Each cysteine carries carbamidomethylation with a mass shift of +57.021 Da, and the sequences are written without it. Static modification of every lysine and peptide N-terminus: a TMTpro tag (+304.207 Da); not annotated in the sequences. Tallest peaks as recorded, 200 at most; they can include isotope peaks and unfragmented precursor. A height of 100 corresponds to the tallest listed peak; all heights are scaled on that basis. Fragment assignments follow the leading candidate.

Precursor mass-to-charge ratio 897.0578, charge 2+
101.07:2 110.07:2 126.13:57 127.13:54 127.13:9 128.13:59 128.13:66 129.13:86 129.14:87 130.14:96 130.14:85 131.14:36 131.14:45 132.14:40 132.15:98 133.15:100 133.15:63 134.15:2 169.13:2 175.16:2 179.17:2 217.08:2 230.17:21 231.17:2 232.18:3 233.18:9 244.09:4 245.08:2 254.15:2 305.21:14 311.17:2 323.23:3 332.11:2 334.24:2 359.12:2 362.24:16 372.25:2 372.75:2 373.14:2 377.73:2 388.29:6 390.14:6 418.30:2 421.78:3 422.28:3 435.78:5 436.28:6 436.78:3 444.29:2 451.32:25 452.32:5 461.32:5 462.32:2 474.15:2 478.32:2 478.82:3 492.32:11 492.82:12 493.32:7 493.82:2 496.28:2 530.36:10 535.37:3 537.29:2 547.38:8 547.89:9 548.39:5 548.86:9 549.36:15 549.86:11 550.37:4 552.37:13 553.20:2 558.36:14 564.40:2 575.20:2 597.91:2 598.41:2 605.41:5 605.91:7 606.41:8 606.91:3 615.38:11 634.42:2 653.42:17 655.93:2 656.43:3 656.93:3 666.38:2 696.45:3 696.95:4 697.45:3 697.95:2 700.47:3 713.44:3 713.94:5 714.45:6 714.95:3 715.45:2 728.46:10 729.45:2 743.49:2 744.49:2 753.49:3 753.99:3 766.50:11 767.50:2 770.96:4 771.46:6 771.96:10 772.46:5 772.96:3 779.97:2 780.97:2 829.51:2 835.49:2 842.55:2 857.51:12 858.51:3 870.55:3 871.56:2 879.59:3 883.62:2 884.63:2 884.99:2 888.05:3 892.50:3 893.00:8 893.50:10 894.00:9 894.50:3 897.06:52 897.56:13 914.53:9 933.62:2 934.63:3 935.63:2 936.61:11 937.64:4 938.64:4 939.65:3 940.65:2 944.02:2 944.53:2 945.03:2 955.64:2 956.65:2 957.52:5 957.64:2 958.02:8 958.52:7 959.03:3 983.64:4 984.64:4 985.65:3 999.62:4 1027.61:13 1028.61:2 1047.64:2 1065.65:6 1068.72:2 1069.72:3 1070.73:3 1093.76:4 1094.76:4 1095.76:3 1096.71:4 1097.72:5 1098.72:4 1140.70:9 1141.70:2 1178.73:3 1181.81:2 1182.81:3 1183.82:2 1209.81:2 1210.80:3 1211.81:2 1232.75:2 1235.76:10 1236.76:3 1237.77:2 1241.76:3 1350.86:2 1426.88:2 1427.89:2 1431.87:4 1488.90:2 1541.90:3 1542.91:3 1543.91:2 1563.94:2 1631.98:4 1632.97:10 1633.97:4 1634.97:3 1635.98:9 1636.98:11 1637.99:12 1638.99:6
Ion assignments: 133.15 is reporter, 132.15 is reporter, 130.14 is reporter, 129.14 is reporter, 129.13 is reporter, 130.14 is reporter, 128.13 is reporter, 133.15 is reporter, 128.13 is reporter, 126.13 is reporter, 127.13 is reporter, 897.06 is prec²⁺, 131.14 is reporter, 132.14 is reporter, 131.14 is reporter, 451.32 is y1, 653.42 is y3, 362.24 is b1, 305.21 is intact tag, 558.36 is b3, 897.56 is prec²⁺+i, 552.37 is y2, 1027.61 is b8, 857.51 is b6, 936.61 is y6, 766.50 is y4, 615.38 is b4, 728.46 is b5, 530.36 is a3, 1235.76 is y9, 1140.70 is b9, 914.53 is b7, 127.13 is reporter, 1065.65 is y7, 452.32 is y1+i, 1431.87 is y11, 999.62 is a8, 700.47 is a5, 1236.76 is y9+i, 1178.73 is y8, 888.05 is prec-H2O²⁺, 858.51 is b6+i, 879.59 is y5, 134.15 is reporter, 829.51 is a6, 1028.61 is b8+i, 1237.77 is y9+2i, 1047.64 is y7-H2O, 1141.70 is b9+i, 254.15 is int PVG, 334.24 is a1, 496.28 is int PVGLE, 767.50 is y4+i
Call: GPVGLEGLLTTK, probability 99%
Chemical formula: C69[13C]14H143N15[15N]4O23 | Mass error: +3.1 ppm | Intensity explained: 70% | Bonds covered: 10 of 11 | From protein: Delta-1-pyrroline-5-carboxylate synthase (ALDH18A1, P54886) | Position in protein: 750-761 | Measured neutral mass: 1792.101 Da | Order not fixed by the main ion series: P2-V3

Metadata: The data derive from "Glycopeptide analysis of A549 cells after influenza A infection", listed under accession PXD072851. The sample: organism: Homo sapiens; influenza A virus; strain: A549; material: cells; fraction: F13. Protease used: trypsin. Dissociation method: HCD.